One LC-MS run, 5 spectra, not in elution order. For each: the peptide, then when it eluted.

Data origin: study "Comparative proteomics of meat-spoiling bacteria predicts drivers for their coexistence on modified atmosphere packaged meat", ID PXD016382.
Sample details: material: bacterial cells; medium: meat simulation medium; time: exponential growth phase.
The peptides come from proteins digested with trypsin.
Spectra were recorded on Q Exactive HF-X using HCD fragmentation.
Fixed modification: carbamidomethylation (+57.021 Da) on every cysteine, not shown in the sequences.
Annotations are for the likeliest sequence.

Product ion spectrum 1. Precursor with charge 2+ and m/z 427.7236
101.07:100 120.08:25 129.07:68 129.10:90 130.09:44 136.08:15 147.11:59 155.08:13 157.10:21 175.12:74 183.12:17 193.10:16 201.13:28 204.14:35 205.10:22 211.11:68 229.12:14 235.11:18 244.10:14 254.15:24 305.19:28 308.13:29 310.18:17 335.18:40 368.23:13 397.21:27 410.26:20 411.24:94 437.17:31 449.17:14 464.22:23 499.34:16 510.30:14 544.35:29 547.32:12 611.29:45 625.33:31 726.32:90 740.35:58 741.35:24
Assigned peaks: y1-H2O at 129.10, y1-NH3 at 130.09, Y immonium at 136.08, y1 at 147.11, a2 at 201.13, b2-H2O at 211.11, b2 at 229.12, y2 at 310.18, y3 at 397.21, y4 at 510.30, y5 at 625.33, y6 at 740.35
Rank 1: LDDISYK with an M+1 precursor - 90%; GESYLTGK - 5%
More than one peptide fits the precursor and some of the fragments.
Another precursor seems to contribute: GADFEGMK, 2+, precursor 427.70. Ions: b2 at 129.07, b3 at 244.10, y3 at 335.18, y4 at 464.22, y5 at 611.29, y6 at 726.32
Elution time: 33.8 minutes

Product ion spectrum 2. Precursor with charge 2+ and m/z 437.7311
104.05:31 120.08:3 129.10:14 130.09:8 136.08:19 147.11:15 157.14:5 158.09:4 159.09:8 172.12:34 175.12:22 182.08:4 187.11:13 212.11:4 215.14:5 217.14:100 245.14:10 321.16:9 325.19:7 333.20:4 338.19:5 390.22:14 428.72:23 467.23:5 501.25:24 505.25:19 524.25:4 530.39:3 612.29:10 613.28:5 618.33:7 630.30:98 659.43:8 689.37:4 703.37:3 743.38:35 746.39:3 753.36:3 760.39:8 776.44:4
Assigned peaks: y1-H2O at 129.10, y1-NH3 at 130.09, y1 at 147.11, a2 at 158.09, W immonium at 159.09, y2 at 333.20, y3 at 390.22, p-H2O++ at 428.72, b5-H2O at 467.23, y4 at 505.25, b6-H2O at 524.25, y5 at 618.33, y6 at 689.37, y7 at 746.39
Rank 1: QGAIDGWK - 99%
Elution time: 36.4 minutes

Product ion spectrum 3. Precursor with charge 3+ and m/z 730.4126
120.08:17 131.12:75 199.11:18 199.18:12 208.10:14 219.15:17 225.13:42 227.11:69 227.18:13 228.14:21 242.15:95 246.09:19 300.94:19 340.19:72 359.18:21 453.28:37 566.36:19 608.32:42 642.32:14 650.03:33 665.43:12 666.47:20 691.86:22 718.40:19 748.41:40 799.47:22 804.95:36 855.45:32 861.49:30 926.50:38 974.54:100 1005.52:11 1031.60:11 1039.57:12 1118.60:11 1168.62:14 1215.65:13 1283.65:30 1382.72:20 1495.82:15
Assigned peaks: int. PE-CO at 199.11, int. II-CO at 199.18, b2-NH3 at 225.13, int. PE at 227.11, int. II at 227.18, b2 at 242.15, int. PEI at 340.19, int. PEII at 453.28, int. PEIIL at 566.36, y12++ at 642.32, y18+++ at 650.03, int. PEIILV at 665.43, y13++ at 691.86, y7 at 718.40, y14++ at 748.41, y15++ at 804.95, y8 at 855.45, y16++ at 861.49, y9 at 926.50, y18++ at 974.54, y10 at 1039.57, y11 at 1168.62, y12 at 1283.65, y13 at 1382.72, y14 at 1495.82
Rank 1: LQPEIILVDELAHTNALGSR - 99%
Elution time: 60.6 minutes

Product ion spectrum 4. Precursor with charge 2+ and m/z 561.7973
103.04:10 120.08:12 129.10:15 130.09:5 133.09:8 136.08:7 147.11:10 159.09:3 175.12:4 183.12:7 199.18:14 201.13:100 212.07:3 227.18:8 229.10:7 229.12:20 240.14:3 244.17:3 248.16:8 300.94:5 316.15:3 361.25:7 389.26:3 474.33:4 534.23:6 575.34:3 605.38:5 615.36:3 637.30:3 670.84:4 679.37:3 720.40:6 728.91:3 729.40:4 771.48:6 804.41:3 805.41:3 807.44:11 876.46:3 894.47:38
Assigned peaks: y1-H2O at 129.10, y1-NH3 at 130.09, y1 at 147.11, int. LL-CO at 199.18, a2 at 201.13, int. LL at 227.18, b2 at 229.12, y2 at 248.16, b3 at 316.15, y3 at 361.25, y4 at 474.33, y5 at 605.38, y6 at 720.40, y7 at 807.44, y8-H2O at 876.46, y8 at 894.47
Rank 1: DLSSDMLLTK - 99%
Elution time: 50.5 minutes

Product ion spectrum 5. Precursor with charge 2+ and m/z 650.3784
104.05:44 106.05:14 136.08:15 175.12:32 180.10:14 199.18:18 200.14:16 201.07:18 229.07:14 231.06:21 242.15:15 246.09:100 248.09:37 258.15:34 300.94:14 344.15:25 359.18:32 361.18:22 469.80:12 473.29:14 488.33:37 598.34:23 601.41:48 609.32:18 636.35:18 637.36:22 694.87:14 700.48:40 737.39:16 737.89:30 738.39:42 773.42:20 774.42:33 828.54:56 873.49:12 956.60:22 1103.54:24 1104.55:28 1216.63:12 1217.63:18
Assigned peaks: y1 at 175.12, b2 at 231.06, b3 at 344.15, y8-H2O++ at 469.80, y4 at 488.33, y5 at 601.41, y6 at 700.48, y7 at 828.54, y8 at 956.60
Rank 1: DDLQQVISLLR - 99%
Elution time: 63.5 minutes